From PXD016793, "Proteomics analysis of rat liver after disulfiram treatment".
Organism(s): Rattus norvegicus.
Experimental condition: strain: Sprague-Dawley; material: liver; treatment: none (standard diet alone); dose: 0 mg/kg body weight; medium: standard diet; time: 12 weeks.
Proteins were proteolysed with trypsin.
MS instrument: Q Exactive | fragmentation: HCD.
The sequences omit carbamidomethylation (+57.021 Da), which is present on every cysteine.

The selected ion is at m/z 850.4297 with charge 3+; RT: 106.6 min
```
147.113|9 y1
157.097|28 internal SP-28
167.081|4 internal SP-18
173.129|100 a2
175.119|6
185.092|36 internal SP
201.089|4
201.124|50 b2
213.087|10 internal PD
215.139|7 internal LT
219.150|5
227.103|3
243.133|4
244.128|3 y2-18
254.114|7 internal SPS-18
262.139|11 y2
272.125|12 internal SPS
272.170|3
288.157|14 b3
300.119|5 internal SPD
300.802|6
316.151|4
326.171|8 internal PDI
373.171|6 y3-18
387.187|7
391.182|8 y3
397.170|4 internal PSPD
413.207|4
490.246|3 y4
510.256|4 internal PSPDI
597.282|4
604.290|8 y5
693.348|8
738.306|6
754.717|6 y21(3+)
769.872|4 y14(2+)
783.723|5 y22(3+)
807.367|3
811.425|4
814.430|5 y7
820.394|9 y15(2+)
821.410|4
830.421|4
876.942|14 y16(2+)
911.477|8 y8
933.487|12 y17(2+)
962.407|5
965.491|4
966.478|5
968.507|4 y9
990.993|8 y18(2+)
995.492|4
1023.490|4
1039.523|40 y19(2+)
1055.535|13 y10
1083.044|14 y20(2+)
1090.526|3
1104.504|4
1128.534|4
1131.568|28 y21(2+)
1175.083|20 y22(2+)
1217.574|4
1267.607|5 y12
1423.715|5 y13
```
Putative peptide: SISPSPDILTDRPDSGPPLNVEDK, 99%
Elemental formula: C109H177N29O41
Calculated monoisotopic mass: 2548.2657 Da
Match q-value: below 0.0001
Observed mass: 2548.267 Da